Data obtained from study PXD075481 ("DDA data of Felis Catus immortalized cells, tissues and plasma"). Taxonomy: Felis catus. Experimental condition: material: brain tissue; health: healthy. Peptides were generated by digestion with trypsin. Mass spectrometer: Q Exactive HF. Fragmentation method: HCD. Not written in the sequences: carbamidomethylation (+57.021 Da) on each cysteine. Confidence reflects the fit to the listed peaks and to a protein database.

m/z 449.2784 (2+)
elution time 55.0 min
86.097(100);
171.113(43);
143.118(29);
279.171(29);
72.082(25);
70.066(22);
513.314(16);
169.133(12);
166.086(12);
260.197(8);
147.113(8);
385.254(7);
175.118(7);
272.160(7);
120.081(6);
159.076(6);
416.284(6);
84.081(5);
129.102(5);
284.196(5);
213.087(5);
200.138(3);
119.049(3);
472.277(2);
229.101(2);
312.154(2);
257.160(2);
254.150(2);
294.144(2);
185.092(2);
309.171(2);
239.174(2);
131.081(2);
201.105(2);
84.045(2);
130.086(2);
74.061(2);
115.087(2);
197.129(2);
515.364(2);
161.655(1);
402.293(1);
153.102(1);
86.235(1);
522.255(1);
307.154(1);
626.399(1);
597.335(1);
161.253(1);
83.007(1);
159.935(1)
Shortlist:
1. KAKGQLPR (confidence 60%)
Explained peaks:
86.097 Imm-L/I
70.066 Imm-P
513.314 b5
385.254 b4
175.118 y1
84.081 Imm-K-NH3
200.138 b2
257.160 b5++
84.045 Imm-Q-NH3
626.399 b6